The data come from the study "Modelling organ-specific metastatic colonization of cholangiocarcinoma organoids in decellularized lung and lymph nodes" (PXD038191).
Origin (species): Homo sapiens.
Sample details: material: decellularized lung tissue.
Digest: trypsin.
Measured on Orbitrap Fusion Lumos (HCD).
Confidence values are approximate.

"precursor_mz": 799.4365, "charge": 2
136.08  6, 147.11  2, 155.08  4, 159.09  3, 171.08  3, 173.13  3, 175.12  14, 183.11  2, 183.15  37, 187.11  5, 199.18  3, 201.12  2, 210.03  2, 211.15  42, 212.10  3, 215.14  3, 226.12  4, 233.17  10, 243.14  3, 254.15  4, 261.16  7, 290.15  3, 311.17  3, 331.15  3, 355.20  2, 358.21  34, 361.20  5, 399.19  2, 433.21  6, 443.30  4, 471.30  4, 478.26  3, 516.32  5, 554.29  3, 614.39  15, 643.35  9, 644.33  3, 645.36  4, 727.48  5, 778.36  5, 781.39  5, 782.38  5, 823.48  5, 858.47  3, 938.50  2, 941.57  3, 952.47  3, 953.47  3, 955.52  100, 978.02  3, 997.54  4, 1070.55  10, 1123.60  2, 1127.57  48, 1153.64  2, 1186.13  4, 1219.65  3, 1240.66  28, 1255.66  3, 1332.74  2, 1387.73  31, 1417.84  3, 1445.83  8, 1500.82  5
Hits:
#1 PLFLGDPNVELLDR: 99%
Mods: none
Monoisotopic mass: 1596.8512 Da
Share of listed intensity explained: 74%
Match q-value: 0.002
Source protein: Hemicentin-1 (HMCN1, Q96RW7)
Neutral mass: 1596.858 Da
Stretches of unproven order: N8-V9
Annotation: 175.12 = y1 | 290.15 = y2 | 516.32 = y4 | 645.36 = y5 | 858.47 = y7 | 955.52 = y8 | 478.26 = y8^2 | 1070.55 = y9 | 1127.57 = y10 | 1240.66 = y11 | 1387.73 = y12 | 1500.82 = y13 | 211.15 = b2 | 358.21 = b3 | 471.30 = b4 | 643.35 = b6 | 938.50 = y8-NH3 | 183.15 = a2 | 443.30 = a4 | 212.10 = internal PN | 215.14 = internal EL-CO | 233.17 = internal LF-CO | 243.14 = internal EL | 261.16 = internal LF | 311.17 = internal PNV | 433.21 = internal FLGD